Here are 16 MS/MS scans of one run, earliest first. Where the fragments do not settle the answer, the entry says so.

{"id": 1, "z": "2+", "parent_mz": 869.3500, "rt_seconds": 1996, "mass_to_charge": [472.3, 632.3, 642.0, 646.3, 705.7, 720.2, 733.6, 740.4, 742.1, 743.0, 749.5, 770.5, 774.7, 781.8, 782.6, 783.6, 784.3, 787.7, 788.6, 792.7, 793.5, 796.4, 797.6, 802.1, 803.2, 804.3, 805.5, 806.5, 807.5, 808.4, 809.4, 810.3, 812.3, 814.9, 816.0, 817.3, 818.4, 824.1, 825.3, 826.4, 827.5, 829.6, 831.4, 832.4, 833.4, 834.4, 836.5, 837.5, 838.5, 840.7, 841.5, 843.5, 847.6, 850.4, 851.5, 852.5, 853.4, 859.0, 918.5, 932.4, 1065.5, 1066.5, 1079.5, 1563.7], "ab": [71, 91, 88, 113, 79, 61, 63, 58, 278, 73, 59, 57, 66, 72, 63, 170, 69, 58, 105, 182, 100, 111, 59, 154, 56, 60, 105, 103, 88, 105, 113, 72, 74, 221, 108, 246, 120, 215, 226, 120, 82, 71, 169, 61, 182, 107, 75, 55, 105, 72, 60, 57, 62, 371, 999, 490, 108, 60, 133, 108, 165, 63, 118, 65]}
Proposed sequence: GPTC(+71.04)NEFTGQC(+57.02)HC(+57.02)R, probability 70%; else something unlisted, probability 30%
Precursor neutral mass: 1736.685 Da
Assigned peaks: y11^2 (742.1); y6 (817.3); y12^2 (792.7); y8 (1065.5); y7 (918.5); y6 13C (818.4); y4 (632.3); y3 (472.3); b13 (1563.7); y8 13C (1066.5)

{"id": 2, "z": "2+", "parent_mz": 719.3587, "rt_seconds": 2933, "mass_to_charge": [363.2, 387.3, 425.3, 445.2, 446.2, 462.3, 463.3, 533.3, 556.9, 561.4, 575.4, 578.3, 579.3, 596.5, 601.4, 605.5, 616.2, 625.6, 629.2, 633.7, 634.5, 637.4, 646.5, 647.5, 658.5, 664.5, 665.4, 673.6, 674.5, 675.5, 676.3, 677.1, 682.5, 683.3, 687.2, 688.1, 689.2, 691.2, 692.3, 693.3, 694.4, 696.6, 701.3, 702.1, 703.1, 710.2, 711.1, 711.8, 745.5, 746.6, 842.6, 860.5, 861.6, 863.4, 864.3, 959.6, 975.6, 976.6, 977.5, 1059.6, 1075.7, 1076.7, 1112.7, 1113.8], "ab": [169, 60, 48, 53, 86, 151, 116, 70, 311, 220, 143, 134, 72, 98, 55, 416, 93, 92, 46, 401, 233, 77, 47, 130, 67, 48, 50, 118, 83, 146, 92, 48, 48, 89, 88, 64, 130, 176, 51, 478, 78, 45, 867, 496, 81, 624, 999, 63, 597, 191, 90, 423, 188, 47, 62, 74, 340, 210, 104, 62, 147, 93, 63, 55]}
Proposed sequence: GNGPHDN(+0.98)GIIVSTR, probability 90%
Precursor neutral mass: 1436.703 Da
Residues whose order the peaks leave open: G8-I9, S12-R14
Assigned peaks: p-H2O^2 (710.2); y7 (745.5); b7 (693.3); y8 (860.5); y11^2 (605.5); y12^2 (633.7); y9 (975.6); y10^2 (556.9); y9 13C (976.6); y7 13C (746.6); y8 13C (861.6); y13^2 (691.2); y3 (363.2); y4 (462.3); b11 (1075.7); y5 (575.4); b6 (578.3); y11-H2O^2 (596.5); b11 13C (1076.7); b5-NH3 (446.2); b7 13C (694.4); b10-NH3 (959.6); y10 (1112.7); y10 13C (1113.8); b9 (863.4)

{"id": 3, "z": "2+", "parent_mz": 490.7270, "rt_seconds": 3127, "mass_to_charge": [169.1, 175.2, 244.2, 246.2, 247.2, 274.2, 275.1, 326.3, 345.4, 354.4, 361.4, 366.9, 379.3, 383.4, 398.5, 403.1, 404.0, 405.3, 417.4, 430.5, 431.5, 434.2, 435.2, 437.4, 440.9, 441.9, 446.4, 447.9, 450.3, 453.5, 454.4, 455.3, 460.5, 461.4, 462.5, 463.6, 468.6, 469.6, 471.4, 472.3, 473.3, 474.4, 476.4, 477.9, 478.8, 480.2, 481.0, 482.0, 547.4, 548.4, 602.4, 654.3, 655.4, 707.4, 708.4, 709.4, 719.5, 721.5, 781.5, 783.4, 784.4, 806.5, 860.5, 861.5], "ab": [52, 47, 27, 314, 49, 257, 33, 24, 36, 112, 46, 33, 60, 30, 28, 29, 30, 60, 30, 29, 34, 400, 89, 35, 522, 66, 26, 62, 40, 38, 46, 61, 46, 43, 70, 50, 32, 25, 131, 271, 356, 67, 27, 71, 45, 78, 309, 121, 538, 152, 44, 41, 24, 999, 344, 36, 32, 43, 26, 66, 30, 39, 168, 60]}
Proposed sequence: C(+71.04)VC(+57.02)PAGFR, probability 90%
Precursor neutral mass: 979.439 Da
Residues whose order the peaks leave open: C1-V2, G6-F7
Assigned peaks: y6 (707.4); y5 (547.4); b3 (434.2); y6 13C (708.4); a2 (246.2); b2 (274.2); y5 13C (548.4); y6^2 (354.4); b3 13C (435.2); y3 (379.3); y1 (175.2); b5 (602.4); y4 (450.3)

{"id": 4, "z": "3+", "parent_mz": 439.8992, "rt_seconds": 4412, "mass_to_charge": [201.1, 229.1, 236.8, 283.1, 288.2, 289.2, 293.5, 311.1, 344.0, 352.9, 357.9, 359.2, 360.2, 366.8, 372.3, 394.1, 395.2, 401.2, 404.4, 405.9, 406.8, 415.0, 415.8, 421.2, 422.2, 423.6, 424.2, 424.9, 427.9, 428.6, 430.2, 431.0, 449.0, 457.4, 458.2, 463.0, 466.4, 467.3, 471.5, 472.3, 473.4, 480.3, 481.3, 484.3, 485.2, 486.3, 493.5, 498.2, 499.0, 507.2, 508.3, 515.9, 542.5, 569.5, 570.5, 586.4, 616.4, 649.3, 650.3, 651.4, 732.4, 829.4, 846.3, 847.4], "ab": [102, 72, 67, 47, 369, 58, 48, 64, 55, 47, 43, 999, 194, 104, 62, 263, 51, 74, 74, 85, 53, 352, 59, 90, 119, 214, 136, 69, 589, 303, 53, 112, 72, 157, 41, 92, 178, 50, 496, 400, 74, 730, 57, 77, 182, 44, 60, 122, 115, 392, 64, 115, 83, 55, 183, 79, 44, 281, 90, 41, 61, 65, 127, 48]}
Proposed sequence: M(+15.99)SSVSPIQIPSR, probability 30%; else FLLDNGADPSLR, probability 25%; else something unlisted, probability 45%
More than one sequence is compatible with the scan.
Precursor neutral mass: 1316.676 Da
Assigned peaks for the leading candidate: y3 (359.2); b9^2 (480.3); b9-H2O^2 (471.5); b8-H2O^2 (415.0); b8^2 (423.6); y3 13C (360.2); b8 (846.3); b4 (421.2); y7^2 (405.9); y10^2 (542.5); b8 13C (847.4)

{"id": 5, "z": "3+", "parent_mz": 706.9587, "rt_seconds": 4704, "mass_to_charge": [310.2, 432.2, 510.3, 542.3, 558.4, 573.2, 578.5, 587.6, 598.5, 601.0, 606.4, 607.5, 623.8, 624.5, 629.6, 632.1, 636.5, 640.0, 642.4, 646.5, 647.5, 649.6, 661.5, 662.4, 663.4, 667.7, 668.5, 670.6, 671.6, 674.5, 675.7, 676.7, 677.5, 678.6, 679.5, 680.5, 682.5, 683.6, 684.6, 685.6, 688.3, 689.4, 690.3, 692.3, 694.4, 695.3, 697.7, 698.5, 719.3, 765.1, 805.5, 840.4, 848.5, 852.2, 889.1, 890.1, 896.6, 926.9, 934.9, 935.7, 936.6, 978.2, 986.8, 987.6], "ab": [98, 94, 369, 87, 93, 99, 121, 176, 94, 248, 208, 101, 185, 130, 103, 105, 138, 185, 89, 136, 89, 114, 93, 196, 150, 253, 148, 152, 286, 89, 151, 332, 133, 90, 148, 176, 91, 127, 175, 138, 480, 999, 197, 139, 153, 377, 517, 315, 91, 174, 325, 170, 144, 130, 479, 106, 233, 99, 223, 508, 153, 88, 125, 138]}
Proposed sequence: EGETC(+71.04)GAEDNDSC(+57.02)GISLYK, probability 85%; else something unlisted, probability 15%
Precursor neutral mass: 2117.854 Da
Residues whose order the peaks leave open: E1-T4, G6-A7, D9-S12, G14-I15, S16-L17, Y18-K19
Assigned peaks: y4 (510.3); b15^2 (805.5); y5-NH3 (606.4); y6-H2O (662.4); y6 (680.5); y14^2 (765.1); y7 (840.4); b8 (848.5); y11^2 (636.5); y15^2 (852.2); y5-NH3 13C (607.5); b5-H2O (573.2); y2 (310.2); b7 (719.3)

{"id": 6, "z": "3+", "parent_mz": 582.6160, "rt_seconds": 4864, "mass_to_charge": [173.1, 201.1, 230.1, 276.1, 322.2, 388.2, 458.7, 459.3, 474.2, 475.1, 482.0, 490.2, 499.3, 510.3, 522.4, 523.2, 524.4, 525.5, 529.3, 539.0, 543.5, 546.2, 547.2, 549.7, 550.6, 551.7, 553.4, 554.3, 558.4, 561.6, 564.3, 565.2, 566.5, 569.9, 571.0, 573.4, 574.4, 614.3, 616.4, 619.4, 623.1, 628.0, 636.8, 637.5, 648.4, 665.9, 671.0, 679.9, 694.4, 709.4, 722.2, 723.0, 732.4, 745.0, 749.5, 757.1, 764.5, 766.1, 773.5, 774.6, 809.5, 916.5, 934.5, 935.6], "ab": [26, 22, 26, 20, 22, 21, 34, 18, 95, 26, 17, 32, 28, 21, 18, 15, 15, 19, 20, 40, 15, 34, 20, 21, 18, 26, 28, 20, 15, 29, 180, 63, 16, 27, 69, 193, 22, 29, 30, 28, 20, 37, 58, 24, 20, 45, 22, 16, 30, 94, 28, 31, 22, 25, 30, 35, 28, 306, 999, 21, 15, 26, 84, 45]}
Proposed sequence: SIGASVEFHC(+71.04)AVPSDR, probability 70%; else something unlisted, probability 30%
Precursor neutral mass: 1744.826 Da
Assigned peaks: y14^2 (773.5); y5 (573.4); y4 (474.2); y12^2 (709.4); b12^2 (636.8); y11^2 (665.9); a2 (173.1); y4 13C (475.1); a3 (230.1); y13^2 (745.0); y5 13C (574.4); b2 (201.1)

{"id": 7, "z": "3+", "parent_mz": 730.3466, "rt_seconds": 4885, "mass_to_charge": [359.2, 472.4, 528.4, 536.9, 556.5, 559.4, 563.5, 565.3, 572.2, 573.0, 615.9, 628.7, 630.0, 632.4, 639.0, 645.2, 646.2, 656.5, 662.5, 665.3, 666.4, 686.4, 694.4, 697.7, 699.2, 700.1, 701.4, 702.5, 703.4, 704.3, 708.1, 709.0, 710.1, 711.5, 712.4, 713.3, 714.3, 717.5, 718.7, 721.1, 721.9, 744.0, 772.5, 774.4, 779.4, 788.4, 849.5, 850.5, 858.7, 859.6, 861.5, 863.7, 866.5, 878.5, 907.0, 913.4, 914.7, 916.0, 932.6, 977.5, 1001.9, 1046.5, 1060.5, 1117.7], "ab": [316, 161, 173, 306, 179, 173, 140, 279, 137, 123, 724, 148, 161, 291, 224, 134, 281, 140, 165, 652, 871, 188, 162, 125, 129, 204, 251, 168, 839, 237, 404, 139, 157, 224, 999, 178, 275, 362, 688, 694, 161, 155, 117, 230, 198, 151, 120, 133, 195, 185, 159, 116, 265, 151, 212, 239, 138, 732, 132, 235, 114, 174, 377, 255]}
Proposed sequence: VSC(+71.04)ISSHGAFGPNSAAC(+57.02)LPSR, probability 70%; else something unlisted, probability 30%
Precursor neutral mass: 2188.018 Da
Assigned peaks: y6 (703.4); b18^2 (916.0); b14^2 (708.1); b10 (1060.5); y3 (359.2); y10^2 (536.9); y5 (632.4); y11^2 (565.3); b11 (1117.7); b9 (913.4); y6 13C (704.3); y7 (774.4); y12^2 (639.0); b16^2 (779.4); y17^2 (858.7); b11^2 (559.4); y4 (472.4); y8 (861.5); b15^2 (744.0)

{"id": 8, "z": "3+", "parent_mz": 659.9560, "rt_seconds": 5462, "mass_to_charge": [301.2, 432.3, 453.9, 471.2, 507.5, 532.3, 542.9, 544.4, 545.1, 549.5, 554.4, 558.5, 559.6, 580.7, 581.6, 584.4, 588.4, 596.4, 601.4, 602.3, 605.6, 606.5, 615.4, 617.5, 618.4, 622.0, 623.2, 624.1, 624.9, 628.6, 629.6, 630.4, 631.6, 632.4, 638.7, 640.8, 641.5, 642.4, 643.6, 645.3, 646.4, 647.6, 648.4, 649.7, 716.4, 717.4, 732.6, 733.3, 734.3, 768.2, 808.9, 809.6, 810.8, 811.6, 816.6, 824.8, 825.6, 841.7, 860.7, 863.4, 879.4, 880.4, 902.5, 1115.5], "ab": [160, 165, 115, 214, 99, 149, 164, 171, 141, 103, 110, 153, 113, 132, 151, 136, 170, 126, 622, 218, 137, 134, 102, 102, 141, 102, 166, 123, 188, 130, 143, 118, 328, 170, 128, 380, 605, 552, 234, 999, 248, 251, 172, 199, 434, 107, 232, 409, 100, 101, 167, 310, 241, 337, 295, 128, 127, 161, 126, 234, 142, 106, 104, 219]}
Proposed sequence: C(+71.04)EEVIPDEEFDPQNSR, probability 35%; else something unlisted, probability 65%
Precursor neutral mass: 1976.846 Da
Assigned peaks: b5 (645.3); y5 (601.4); y6 (716.4); b10^2 (631.6); b5 13C (646.4); y7 (863.4); b9 (1115.5); y5 13C (602.3); y7^2 (432.3); y5^2 (301.2); b9^2 (558.5); b4 (532.3); y6 13C (717.4); y15^2 or b15^2 (902.5)

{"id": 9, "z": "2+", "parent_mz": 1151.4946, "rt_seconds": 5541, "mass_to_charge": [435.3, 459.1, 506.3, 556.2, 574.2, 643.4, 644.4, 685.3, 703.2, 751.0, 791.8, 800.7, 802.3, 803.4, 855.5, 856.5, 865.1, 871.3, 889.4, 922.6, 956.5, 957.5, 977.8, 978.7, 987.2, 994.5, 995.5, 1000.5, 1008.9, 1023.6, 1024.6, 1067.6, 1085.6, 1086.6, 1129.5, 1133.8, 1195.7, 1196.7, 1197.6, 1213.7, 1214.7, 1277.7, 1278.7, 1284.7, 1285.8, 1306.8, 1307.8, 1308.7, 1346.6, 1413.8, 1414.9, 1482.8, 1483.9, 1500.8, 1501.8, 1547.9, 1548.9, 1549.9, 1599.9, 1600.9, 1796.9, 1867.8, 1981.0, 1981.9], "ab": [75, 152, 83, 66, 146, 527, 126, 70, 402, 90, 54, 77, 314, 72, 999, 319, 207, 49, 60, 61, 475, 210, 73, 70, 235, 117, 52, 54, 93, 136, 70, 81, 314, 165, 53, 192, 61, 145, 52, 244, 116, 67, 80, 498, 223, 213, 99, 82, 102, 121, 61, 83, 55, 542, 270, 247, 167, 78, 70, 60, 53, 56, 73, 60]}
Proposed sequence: (+27.99)-GEDEDEVSEAQETPDHAIFR, probability 90%
Precursor neutral mass: 2300.975 Da
Residues whose order the peaks leave open: G1-D3, P14-D15, I18-R20
Assigned peaks: y7 (855.5); y13 (1500.8); y5 (643.4); y11 (1284.7); y8 (956.5); b6 (703.2); y7 13C (856.5); b7 (802.3); y9 (1085.6); y13 13C (1501.8); y10 (1213.7); y17^2 (987.2); y11 13C (1285.8); y8 13C (957.5); y15^2 (865.1); y9 13C (1086.6); b4 (459.1); b5 (574.2); y10-NH3 (1196.7); y5 13C (644.4); y12 (1413.8); y10 13C (1214.7); b12 (1346.6); y13^2 (751.0); y4 (506.3); y13-H2O (1482.8); y9-H2O (1067.6); y14^2 (800.7); y3 (435.3); b7 13C (803.4); y14 (1599.9); b6-H2O (685.3); b5-H2O (556.2); y10-H2O (1195.7); y16^2 (922.6); y12 13C (1414.9); y14 13C (1600.9); b8 (889.4); b17 (1867.8); y13-H2O 13C (1483.9); b9-H2O (1000.5); b16 (1796.9); y10-NH3 13C (1197.6); b8-H2O (871.3)

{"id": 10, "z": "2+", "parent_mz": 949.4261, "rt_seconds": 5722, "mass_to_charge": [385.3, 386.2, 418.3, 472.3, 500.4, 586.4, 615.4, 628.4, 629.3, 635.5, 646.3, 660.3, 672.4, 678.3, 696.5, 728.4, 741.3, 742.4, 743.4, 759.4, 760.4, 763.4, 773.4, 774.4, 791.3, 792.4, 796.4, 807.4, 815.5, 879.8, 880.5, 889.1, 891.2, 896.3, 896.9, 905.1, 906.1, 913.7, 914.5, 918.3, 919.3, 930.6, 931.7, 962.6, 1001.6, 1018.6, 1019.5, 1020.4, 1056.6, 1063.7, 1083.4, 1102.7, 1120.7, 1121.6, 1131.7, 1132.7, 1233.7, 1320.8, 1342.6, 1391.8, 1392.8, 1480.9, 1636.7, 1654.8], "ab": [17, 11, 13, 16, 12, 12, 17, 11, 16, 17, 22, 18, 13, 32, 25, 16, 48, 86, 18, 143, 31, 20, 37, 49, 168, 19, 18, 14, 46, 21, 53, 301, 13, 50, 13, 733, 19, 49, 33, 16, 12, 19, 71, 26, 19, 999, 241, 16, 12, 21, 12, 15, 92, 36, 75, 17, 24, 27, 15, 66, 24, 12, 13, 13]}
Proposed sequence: C(+71.04)DQC(+57.02)SLGTFSLDAANPK, probability 40%; else something unlisted, probability 60%
Precursor neutral mass: 1896.838 Da
Assigned peaks: y11 (1120.7); y8 (815.5); y11 13C (1121.6); y13 (1320.8); y9 (962.6); y12 (1233.7); y10 (1063.7)

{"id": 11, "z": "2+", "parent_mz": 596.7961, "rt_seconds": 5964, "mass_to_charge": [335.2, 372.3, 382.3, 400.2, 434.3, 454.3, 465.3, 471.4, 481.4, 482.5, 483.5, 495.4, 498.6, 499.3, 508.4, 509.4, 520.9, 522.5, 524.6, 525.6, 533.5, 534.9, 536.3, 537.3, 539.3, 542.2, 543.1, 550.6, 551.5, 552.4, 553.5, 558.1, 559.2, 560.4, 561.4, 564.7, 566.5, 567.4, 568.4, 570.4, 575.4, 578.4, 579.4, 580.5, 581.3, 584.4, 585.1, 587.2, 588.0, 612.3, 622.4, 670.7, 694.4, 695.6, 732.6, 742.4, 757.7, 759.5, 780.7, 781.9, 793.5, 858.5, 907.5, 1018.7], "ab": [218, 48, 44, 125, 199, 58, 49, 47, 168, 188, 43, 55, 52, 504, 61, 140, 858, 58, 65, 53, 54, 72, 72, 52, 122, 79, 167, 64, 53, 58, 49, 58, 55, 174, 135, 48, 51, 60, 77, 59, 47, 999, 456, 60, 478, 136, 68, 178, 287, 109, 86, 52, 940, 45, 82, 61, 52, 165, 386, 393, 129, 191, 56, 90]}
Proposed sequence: (+27.99)-SLGNVIM(+15.99)VC(+57.02)R, probability 85%; else something unlisted, probability 15%
Precursor neutral mass: 1191.578 Da
Residues whose order the peaks leave open: L2-G3
Assigned peaks: y5 (694.4); b5 (499.3); y4 (581.3); p-H2O^2 (588.0); y2 (335.2); y3 (434.3); b8 (858.5); b7 (759.5); a6 (584.4); y6 (793.5); b4 (400.2); y9^2 (539.3); b6 (612.3); b9 (1018.7); b7-NH3 (742.4); y7^2 (454.3); y7 (907.5); a4 (372.3); a5 (471.4); y5 13C (695.6); b4-H2O (382.3)

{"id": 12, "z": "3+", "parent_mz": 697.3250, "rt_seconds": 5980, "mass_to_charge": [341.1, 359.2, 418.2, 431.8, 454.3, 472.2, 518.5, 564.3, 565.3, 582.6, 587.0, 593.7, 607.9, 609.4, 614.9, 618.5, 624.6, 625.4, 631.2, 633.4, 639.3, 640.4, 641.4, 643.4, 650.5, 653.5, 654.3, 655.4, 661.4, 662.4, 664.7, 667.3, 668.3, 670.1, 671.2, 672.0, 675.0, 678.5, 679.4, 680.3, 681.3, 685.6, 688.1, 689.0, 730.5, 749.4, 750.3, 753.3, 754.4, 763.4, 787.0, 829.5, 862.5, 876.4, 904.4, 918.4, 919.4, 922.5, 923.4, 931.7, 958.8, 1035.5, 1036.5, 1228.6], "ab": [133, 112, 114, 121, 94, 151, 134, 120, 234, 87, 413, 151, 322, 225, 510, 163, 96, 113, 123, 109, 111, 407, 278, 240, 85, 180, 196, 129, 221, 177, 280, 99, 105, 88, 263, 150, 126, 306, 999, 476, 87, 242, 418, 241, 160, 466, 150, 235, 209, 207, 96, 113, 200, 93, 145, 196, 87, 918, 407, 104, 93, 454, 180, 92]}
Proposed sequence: ATGQC(+57.02)LC(+71.04)LPNVIGQNC(+57.02)DR, probability 40%; else something unlisted, probability 60%
Precursor neutral mass: 2088.953 Da
Assigned peaks: b11^2 (614.9); y6 (749.4); y10^2 (587.0); y11^2 (643.4); b10^2 (565.3); y7 (862.5); b8 (918.4); y12^2 (730.5); y6 13C (750.3); b4-NH3 (341.1); b6 (631.2); y7^2 (431.8); y4 (564.3); y13^2 (787.0); b11 (1228.6); b8 13C (919.4)

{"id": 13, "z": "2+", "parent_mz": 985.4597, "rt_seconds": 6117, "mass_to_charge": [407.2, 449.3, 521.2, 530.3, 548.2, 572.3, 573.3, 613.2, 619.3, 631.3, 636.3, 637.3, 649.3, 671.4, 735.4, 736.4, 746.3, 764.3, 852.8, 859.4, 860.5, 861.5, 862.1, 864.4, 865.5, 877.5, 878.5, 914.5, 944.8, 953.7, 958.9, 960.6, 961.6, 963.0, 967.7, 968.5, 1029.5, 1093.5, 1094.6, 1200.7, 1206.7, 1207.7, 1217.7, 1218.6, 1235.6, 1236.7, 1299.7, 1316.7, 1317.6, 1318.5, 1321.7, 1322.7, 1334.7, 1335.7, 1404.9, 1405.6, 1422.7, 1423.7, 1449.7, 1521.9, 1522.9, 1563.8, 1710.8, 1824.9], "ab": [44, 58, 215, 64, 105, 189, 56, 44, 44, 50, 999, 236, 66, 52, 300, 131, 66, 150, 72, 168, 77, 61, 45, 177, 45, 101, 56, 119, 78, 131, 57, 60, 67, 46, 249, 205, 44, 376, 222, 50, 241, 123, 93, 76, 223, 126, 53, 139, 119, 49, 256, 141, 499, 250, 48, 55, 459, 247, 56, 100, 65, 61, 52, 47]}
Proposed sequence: TFAEVTDLDNEVN(+0.98)NM(+15.99)LK, probability 90%; else TFAEVTDLDNEVNN(+0.98)M(+15.99)LK, probability 10%
The doubt is over which residue is modified.
Precursor neutral mass: 1968.905 Da
Residues whose order the peaks leave open: T1-E4, D9-N10, L16-K17
Assigned peaks for the leading candidate: y5 (636.3); b12 (1334.7); y12 (1422.7); y9 (1093.5); y6 (735.4); y11 (1321.7); b12 13C (1335.7); y12 13C (1423.7); y10 (1206.7); y5 13C (637.3); b11 (1235.6); y9 13C (1094.6); y4 (521.2); y7 (864.4); b8-H2O (859.4); b7 (764.3); y11 13C (1322.7); b12-H2O (1316.7); b11 13C (1236.7); y10 13C (1207.7); b5 (548.2); b8 (877.5); y13 (1521.9); b11-H2O (1217.7); b7-H2O (746.3); b6 (649.3); y13 13C (1522.9); b5-H2O (530.3); b14 (1563.8); b4 (449.3); b13 (1449.7); b8 13C (878.5); y12-NH3 (1405.6); b15 (1710.8); b6-H2O (631.3); y7 13C (865.5); y5-NH3 (619.3); y3 (407.2)

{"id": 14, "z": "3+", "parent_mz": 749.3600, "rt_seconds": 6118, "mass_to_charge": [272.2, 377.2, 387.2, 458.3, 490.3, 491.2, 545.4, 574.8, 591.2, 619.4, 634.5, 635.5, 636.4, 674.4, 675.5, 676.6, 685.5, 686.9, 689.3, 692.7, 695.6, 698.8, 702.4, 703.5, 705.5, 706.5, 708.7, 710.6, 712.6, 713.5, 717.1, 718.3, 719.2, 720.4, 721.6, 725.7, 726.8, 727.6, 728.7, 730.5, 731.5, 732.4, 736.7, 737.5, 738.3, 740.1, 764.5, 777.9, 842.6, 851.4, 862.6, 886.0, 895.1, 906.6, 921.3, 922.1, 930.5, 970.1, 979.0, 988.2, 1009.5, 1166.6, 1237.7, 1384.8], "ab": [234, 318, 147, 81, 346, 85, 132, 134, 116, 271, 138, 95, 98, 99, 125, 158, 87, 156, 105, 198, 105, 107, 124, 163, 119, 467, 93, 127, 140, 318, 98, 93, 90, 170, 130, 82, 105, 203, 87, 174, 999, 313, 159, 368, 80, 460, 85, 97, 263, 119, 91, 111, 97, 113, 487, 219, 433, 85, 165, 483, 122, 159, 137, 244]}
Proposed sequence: NPLGEGPVSN(+0.98)TVAFSTESADPR, probability 65%; else N(+0.98)PLGEGPVSNTVAFSTESADPR, probability 15%; else something unlisted, probability 20%
The doubt is over which residue is modified.
Precursor neutral mass: 2245.058 Da
Assigned peaks for the leading candidate: b19-H2O^2 (921.3); b20^2 (988.2); b19^2 (930.5); b13^2 (619.4); b17-H2O^2 (842.6); b14 (1384.8); y2 (272.2); b15-H2O^2 (727.6); b20-H2O^2 (979.0); b12 (1166.6); b15^2 (736.7); y3 (387.2); b13 (1237.7); b12-H2O^2 (574.8); y5 (545.4); y9 (1009.5); b9 or b17^2 (851.4); b18-H2O^2 (886.0); y6 (674.4); b18^2 (895.1); y8 (862.6); b8 (764.5); y4 (458.3)

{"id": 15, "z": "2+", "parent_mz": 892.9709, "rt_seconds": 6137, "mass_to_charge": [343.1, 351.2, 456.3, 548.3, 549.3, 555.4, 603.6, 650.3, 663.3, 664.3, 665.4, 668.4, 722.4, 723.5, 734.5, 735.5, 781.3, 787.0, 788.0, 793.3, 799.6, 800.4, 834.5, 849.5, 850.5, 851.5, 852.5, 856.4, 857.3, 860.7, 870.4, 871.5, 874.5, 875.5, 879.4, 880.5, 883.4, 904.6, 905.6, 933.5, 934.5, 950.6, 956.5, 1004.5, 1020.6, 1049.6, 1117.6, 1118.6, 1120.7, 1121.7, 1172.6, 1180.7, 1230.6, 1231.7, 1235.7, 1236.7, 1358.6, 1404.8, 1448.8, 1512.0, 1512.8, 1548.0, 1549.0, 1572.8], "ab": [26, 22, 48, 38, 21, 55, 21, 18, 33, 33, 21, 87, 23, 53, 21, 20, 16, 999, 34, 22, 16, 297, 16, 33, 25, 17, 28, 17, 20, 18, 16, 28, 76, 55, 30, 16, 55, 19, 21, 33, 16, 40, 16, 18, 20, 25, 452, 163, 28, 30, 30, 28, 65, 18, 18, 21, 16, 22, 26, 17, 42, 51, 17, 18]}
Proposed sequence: VIPAC(+71.04)LPSPNYVVADR, probability 40%; else something unlisted, probability 60%
Precursor neutral mass: 1783.927 Da
Assigned peaks: y14^2 (787.0); y10 (1117.6); y10 13C (1118.6); b6 (668.4); y11 (1230.6); b5 (555.4); y8 (933.5); b8 (852.5); y3-H2O (343.1); y6 (722.4); y12 (1404.8); y9 (1020.6); y11 13C (1231.7); b8-H2O (834.5); y8 13C (934.5)

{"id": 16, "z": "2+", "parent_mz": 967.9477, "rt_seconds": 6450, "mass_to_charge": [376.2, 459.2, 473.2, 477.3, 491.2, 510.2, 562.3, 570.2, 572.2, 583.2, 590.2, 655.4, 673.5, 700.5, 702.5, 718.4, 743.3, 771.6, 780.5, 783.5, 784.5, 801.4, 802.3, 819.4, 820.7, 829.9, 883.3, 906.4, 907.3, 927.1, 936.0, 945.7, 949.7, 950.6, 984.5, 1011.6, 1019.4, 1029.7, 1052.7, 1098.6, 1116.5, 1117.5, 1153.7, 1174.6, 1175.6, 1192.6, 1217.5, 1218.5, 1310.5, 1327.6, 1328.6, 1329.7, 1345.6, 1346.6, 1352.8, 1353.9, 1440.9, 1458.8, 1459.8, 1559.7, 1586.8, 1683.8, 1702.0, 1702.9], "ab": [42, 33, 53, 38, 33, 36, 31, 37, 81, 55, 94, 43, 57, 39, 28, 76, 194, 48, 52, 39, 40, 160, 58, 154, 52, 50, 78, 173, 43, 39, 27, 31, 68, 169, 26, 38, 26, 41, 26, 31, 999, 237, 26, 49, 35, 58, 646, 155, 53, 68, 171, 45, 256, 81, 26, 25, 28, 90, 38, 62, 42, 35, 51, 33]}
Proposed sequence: FEVTLQTPLYC(+57.02)SM(+15.99)N(+0.98)SK, probability 98%
Precursor neutral mass: 1933.881 Da
Residues whose order the peaks leave open: F1-E2, S12-M13, N14-K16
Assigned peaks: y9 (1116.5); y10 (1217.5); y11 (1345.6); y9 13C (1117.5); y6 (743.3); y7 (906.4); y11-NH3 (1328.6); b7-H2O (801.4); y10 13C (1218.5); b7 (819.4); b5 (590.2); y12 (1458.8); y11 13C (1346.6); b5-H2O (572.2); b6 (718.4); y11-H2O (1327.6); y13 (1559.7); b10 (1192.6); y11^2 (673.5); y5 (583.2); y13^2 (780.5); y14^2 (829.9); b10-H2O (1174.6); y11-NH3 13C (1329.7); y7 13C (907.3); b13 (1586.8); b3 (376.2); b9 (1029.7); b6-H2O (700.5); b4 (477.3); b9-H2O (1011.6); y12 13C (1459.8); y8^2 (510.2); b14-H2O (1683.8); b4-H2O (459.2); y9-H2O (1098.6); a5 (562.3); y8 (1019.4)

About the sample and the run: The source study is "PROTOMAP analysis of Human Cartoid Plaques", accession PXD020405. Taxon: Homo sapiens. 100 µg protein extract separated on 10% SDS-PAGE; each lane cut into 22 bands, in-gel trypsin digestion; label-free LC-MS/MS on LTQ or LTQ Orbitrap Velos. For digestion, trypsin was used. Ion dissociation was performed by CID. Fragments were measured at unit resolution, so match them within 0.5 m/z.